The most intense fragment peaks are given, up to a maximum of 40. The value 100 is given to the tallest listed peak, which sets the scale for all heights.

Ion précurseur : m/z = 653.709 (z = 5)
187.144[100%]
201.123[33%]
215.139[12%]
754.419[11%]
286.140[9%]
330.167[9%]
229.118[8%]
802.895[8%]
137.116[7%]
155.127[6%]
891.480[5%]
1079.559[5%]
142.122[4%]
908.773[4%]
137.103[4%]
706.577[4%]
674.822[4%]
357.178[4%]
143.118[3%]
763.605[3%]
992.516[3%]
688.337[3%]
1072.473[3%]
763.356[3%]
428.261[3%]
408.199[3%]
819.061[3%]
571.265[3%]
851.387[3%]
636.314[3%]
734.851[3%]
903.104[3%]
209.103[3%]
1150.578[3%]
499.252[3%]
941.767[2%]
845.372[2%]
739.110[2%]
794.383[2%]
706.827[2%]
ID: no confident match

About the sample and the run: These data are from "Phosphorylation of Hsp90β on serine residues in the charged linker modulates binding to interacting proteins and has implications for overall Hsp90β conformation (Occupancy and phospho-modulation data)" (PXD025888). The biological source of the sample is Homo sapiens. Acquired on Orbitrap Fusion.